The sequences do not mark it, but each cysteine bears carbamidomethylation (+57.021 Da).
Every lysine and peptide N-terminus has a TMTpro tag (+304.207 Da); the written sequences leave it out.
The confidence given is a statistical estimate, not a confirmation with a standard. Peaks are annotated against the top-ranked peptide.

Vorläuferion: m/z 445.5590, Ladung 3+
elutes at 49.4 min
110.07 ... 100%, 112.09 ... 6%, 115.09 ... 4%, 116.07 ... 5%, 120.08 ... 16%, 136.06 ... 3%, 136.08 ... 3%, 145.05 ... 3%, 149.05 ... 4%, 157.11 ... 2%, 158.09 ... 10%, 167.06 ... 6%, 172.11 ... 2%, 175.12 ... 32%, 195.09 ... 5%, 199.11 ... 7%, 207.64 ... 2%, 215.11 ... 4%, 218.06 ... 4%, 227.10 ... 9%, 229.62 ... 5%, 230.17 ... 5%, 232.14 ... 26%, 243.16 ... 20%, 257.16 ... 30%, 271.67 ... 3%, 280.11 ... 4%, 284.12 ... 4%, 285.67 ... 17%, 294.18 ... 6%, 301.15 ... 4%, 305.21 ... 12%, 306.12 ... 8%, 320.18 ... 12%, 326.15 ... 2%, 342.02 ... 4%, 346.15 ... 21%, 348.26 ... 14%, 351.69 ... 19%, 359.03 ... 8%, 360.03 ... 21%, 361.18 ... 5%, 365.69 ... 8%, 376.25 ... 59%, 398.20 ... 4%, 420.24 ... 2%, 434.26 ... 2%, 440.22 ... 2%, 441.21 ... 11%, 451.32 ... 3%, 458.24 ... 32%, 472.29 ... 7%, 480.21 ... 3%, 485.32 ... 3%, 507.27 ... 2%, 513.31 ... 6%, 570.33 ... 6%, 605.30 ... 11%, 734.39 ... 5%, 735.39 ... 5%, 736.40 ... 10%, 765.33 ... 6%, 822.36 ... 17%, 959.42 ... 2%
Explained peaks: 110.07 H immonium; 376.25 b1; 458.24 y4; 175.12 y1; 257.16 b2++; 232.14 y2; 822.36 y7; 285.67 b3++; 120.08 F immonium; 348.26 a1; 305.21 tag ion; 605.30 y5; 441.21 y4-NH3; 158.09 y1-NH3; 227.10 internal PE; 365.69 b4++; 199.11 internal PE-CO; 513.31 b2; 570.33 b3; 765.33 y6; 112.09 R-NH3 immonium; 361.18 y3; 195.09 internal HG; 229.62 y4++; 218.06 internal GC; 215.11 y2-NH3; 284.12 internal PEG; 480.21 y8++; 485.32 a2; 157.11 y1-H2O; 959.42 y8; 440.22 y4-H2O
Top hit: AHGCFPEGR
Certainty: 99%
Next best: none
Molecular formula: C51[13C]7H88N16[15N]2O16S; Calculated mass: 1333.6522 Da; Mass error: +2.2 ppm; Matched intensity: 69%; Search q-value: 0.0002; Organism: Homo sapiens; Neutral mass: 1333.655 Da; Order not fixed by the main ion series: none

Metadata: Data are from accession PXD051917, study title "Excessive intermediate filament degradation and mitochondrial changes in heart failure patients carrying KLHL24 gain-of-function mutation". Sample from Homo sapiens. The peptides come from proteins digested with trypsin. Mass spectrometer: Orbitrap Exploris 480. Fragmentation method: HCD.